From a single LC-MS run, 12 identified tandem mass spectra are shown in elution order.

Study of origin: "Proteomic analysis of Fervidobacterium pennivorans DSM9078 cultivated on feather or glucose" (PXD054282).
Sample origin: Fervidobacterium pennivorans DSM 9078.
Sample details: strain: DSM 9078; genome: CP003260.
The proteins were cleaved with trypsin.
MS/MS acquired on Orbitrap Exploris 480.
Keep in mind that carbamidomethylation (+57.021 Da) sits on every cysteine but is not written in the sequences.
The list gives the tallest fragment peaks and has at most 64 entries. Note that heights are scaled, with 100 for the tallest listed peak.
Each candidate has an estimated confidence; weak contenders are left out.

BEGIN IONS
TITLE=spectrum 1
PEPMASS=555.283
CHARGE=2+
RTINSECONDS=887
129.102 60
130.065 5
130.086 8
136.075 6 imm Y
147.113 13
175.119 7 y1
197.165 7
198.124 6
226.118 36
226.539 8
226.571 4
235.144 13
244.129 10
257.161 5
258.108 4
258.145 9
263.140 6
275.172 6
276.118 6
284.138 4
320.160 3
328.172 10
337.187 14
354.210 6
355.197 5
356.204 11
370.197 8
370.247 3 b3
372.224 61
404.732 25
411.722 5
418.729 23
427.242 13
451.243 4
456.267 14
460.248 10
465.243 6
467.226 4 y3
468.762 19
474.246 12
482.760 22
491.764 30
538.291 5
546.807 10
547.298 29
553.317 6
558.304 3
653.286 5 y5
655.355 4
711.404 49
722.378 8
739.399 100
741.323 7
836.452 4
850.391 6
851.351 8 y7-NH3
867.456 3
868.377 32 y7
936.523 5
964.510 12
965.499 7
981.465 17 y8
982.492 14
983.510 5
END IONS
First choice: KIQSGEYER
Est. probability: 90%
Close rivals: none
Matched intensity: 10%
Bond coverage: 6 of 8
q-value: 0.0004

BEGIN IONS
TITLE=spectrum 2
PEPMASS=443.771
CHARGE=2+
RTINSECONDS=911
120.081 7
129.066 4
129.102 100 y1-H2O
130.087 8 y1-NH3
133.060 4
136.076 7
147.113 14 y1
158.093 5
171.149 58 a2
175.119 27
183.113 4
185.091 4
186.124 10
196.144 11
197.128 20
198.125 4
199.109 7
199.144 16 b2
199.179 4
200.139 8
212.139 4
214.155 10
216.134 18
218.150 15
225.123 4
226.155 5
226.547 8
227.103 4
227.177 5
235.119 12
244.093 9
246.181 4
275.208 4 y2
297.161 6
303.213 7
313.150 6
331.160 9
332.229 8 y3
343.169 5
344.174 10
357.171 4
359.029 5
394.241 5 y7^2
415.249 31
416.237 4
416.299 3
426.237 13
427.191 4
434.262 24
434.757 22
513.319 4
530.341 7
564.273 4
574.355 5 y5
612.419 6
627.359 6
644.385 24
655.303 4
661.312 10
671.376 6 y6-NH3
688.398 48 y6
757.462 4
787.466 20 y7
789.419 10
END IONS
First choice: VVNELGKK
Est. probability: 99%
Close rivals: none
Matched intensity: 39%
Bond coverage: 6 of 7
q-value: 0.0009

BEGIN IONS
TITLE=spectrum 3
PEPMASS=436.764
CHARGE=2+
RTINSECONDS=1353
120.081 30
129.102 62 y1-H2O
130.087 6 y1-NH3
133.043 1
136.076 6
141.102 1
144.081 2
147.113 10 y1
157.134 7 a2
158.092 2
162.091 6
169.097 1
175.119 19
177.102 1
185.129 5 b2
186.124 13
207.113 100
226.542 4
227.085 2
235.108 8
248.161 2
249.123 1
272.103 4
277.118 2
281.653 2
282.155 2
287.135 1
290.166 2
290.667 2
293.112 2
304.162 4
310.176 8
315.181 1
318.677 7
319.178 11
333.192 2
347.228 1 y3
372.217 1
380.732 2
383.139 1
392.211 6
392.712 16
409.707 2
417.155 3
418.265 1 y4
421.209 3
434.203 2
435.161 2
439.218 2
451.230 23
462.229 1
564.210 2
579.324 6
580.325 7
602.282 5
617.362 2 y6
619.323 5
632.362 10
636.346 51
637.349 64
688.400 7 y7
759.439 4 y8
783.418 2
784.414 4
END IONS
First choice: LAAAQASIK
Est. probability: 90%
Close rivals: none
Matched intensity: 18%
Bond coverage: 6 of 8
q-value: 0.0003
Looks chimeric with: SFGKFER [z=2] - y1 175.119, b2 235.108, y2 304.162, y3 451.230, y4 579.324, y5 636.346, y6 783.418

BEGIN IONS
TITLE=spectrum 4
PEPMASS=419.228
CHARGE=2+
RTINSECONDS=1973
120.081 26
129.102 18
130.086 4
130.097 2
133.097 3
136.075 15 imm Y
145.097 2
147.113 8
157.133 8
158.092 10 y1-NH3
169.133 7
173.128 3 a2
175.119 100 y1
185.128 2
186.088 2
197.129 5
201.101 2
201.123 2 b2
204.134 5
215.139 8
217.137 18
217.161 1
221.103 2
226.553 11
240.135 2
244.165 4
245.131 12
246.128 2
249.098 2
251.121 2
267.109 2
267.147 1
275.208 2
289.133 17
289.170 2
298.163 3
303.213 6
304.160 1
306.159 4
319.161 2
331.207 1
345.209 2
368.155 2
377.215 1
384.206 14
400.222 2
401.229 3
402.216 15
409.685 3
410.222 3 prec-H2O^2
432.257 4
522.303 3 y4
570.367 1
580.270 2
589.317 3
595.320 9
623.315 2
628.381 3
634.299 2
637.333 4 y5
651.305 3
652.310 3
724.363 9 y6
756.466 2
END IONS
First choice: LSDALYR
Est. probability: 90%
Close rivals: none
Matched intensity: 35%
Bond coverage: 4 of 6
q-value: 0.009

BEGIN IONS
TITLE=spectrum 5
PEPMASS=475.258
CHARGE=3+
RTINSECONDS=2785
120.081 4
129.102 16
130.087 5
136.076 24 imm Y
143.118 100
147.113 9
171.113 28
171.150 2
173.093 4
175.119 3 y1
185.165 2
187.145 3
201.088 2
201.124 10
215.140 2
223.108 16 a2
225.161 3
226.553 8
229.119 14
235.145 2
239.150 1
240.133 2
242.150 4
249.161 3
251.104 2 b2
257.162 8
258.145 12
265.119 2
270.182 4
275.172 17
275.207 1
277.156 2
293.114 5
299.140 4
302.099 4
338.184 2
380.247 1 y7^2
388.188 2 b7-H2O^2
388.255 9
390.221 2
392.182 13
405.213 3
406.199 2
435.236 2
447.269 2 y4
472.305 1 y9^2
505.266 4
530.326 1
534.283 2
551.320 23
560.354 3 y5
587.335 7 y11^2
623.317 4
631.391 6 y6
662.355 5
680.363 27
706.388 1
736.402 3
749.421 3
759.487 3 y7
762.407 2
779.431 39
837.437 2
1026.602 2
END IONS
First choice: SYDDALKALSGKR
Est. probability: 90%
Close rivals: none
Matched intensity: 14%
Bond coverage: 7 of 12
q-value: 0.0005
Looks chimeric with: GIVEYIQK [z=2] - y1 147.113, b2 171.113, b3 270.182, y2 275.172, y3 388.255, y4 551.320, y5 680.363, y6 779.431

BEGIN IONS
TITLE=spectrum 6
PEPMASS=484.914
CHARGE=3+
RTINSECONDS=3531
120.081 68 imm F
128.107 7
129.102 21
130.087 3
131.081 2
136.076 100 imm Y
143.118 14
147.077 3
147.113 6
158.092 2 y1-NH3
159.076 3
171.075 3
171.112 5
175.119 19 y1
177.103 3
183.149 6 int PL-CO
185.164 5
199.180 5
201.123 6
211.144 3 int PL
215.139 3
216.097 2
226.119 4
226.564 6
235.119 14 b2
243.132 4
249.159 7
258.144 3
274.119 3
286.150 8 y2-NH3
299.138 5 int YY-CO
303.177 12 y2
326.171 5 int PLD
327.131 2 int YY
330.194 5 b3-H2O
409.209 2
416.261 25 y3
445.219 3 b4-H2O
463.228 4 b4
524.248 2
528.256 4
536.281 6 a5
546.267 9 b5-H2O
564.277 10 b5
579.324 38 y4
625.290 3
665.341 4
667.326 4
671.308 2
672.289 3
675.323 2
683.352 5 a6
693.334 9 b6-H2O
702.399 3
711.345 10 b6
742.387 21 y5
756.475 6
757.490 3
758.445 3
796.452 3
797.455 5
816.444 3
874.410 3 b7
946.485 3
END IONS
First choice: HPLDTFYYIQR
Est. probability: 99%
Close rivals: none
Matched intensity: 69%
Bond coverage: 8 of 10
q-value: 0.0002

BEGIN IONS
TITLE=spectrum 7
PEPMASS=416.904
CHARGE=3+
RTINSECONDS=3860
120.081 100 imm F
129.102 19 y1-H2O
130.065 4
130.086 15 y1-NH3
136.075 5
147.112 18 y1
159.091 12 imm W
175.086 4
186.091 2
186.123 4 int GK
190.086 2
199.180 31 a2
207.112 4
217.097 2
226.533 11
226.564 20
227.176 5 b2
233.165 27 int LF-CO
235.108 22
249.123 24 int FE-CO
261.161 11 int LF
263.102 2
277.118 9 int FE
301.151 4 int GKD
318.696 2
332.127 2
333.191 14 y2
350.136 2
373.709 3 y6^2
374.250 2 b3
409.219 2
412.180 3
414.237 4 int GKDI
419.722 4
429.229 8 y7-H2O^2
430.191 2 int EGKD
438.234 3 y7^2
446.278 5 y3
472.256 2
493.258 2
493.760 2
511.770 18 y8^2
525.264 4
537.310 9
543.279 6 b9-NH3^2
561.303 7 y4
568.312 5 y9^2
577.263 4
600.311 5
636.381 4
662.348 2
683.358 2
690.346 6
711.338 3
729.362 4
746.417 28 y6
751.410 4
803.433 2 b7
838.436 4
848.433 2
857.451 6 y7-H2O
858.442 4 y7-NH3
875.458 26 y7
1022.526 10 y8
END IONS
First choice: ILFEGKDIWK
Est. probability: 99%
Close rivals: none
Matched intensity: 74%
Bond coverage: 8 of 9
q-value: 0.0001

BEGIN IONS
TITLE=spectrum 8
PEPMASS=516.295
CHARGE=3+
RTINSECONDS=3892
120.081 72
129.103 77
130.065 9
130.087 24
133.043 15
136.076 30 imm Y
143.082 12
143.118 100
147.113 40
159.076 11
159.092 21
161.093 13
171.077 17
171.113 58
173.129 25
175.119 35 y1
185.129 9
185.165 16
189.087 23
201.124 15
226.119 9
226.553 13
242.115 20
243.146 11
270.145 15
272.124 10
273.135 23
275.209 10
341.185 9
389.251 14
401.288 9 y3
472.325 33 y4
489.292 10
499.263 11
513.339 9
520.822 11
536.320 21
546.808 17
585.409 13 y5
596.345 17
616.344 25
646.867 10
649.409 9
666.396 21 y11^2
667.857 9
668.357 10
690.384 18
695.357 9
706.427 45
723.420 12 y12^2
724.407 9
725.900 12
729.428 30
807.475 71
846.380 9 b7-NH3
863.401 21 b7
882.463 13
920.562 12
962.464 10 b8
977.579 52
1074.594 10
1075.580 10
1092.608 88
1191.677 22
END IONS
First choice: TNNVRYDVIAIIR
Est. probability: 90%
Close rivals: none
Matched intensity: 13%
Bond coverage: 7 of 12
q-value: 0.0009
Looks chimeric with: VASTVDGLTGLFNKK [z=3] - y1 147.113, b2 171.113, y2 275.209, y3 389.251, y4 536.320, y5 649.409, y6 706.427, y7 807.475, y8 920.562, y9 977.579, y10 1092.608, y11 1191.677

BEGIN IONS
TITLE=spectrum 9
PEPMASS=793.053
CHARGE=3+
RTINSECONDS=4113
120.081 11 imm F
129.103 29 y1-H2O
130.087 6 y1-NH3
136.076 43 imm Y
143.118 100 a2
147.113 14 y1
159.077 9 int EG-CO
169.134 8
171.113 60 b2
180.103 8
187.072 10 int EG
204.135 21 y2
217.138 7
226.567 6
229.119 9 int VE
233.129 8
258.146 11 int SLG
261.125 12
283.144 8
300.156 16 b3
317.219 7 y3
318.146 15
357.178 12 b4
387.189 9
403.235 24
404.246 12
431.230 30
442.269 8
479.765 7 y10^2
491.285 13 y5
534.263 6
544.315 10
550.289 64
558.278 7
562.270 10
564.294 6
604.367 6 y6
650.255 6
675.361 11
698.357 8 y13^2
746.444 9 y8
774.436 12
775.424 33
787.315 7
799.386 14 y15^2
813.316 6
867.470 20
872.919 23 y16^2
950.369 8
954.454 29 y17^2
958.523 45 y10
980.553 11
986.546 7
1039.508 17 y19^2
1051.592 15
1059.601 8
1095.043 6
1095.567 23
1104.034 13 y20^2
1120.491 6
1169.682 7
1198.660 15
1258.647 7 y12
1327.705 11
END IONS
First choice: AVEGLYFSDHYHPDAALSSLGK
Est. probability: 99%
Close rivals: none
Matched intensity: 54%
Bond coverage: 15 of 21
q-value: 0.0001

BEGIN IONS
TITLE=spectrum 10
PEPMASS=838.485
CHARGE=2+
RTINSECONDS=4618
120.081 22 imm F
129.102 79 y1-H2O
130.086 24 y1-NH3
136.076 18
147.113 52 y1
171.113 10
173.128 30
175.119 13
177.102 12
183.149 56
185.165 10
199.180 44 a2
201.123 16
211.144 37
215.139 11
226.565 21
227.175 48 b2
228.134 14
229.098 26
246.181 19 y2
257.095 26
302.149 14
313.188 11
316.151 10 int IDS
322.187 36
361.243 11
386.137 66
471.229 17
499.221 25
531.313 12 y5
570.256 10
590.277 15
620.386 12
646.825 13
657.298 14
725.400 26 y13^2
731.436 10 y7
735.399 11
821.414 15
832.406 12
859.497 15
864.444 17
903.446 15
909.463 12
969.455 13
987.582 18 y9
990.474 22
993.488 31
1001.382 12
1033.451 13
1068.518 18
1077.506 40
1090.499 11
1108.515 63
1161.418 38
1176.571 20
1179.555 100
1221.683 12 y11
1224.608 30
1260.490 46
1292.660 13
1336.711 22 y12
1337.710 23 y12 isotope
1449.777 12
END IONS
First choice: ILIDSFKQTVGEVVK
Est. probability: 99%
Close rivals: none
Matched intensity: 27%
Bond coverage: 8 of 14
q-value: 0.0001

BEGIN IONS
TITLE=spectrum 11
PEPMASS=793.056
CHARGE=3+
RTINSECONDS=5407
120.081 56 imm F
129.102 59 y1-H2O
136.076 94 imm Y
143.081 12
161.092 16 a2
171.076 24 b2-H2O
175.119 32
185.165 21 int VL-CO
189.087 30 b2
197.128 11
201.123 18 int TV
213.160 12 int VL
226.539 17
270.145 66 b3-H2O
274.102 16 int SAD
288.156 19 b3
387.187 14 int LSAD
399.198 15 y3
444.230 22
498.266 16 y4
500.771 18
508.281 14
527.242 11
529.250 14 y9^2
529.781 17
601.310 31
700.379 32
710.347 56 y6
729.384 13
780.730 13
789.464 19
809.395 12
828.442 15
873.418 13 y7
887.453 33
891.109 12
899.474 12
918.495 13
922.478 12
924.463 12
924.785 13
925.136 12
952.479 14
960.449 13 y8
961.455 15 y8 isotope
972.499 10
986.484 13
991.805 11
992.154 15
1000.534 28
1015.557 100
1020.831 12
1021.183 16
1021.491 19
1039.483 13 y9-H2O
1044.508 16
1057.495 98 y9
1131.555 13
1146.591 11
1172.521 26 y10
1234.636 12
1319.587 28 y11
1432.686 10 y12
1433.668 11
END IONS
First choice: STVLSADVTALFDPSYPDVHDK
Est. probability: 99%
Close rivals: none
Matched intensity: 52%
Bond coverage: 11 of 21
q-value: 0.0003

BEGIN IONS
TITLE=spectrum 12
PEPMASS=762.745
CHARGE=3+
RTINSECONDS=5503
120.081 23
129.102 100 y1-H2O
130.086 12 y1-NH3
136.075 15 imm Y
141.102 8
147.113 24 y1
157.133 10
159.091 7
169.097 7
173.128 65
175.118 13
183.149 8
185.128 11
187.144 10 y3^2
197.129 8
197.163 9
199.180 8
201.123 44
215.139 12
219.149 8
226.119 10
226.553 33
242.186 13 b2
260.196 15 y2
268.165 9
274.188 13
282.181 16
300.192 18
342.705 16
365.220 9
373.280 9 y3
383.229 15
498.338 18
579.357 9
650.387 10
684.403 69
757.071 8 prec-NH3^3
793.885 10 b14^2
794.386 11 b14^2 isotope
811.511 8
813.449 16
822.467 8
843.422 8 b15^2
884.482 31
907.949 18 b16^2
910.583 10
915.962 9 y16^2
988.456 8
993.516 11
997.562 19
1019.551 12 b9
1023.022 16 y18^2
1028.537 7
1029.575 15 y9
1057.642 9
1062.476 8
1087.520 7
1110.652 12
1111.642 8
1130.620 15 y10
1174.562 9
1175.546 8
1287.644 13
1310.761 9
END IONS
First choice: KLTIVDDYAHTAEEVEVLLK
Est. probability: 99%
Close rivals: none
Matched intensity: 32%
Bond coverage: 11 of 19
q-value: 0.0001
Looks chimeric with: SIVFMDSGHSLLLAEPALEVR [z=3] - y1 175.118, b2 201.123, y2 274.188, b3 300.192, y6 684.403, y7 813.449, y8 884.482, y9 997.562, y10 1110.652, b11 1174.562, b12 1287.644, y12 1310.761